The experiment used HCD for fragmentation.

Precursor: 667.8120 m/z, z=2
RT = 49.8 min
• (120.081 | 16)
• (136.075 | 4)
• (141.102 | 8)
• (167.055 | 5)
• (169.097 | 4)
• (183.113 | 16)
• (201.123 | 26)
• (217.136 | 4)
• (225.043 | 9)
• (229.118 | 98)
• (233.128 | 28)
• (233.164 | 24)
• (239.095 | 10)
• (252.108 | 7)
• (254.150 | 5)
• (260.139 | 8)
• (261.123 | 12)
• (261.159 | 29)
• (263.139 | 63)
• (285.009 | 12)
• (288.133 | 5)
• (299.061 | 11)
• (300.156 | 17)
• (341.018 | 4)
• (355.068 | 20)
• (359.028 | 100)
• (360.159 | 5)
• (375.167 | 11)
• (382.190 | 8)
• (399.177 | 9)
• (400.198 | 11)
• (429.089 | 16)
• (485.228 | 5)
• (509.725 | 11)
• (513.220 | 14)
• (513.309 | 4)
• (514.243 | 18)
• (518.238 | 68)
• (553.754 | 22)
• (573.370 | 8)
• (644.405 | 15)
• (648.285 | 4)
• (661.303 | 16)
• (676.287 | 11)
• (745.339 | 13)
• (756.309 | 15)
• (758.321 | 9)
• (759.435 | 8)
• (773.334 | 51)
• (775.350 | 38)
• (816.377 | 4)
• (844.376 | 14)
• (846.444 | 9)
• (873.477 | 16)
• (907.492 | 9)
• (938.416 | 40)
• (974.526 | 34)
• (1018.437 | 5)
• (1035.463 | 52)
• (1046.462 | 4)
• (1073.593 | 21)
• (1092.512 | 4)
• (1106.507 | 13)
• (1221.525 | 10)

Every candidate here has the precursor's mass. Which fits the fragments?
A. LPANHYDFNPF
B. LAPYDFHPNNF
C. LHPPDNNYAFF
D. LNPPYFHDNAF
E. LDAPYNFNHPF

Select E (LDAPYNFNHPF). Counting the matched b and y ions gives 2 for A, 2 for B, 3 for C, 1 for D and 13 for E.

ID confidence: 99%
Assigned peaks: 263.139 y2, 400.198 y3, 514.243 y4, 661.303 y5, 775.350 y6, 938.416 y7, 1035.463 y8, 518.238 y8(2+), 1106.507 y9, 553.754 y9(2+), 1221.525 y10, 229.118 b2, 300.156 b3, 382.190 y3-H2O, 758.321 y6-NH3, 1018.437 y8-NH3, 509.725 y8-NH3(2+), 201.123 a2, 141.102 AP-CO internal, 169.097 AP internal, 233.128 PY-CO internal, 252.108 NH internal, 261.123 PY internal, 375.167 PYN internal, 399.177 FNH internal, 513.220 NFNH internal, 773.334 PYNFNH internal, 120.081 imm(F), 136.075 imm(Y)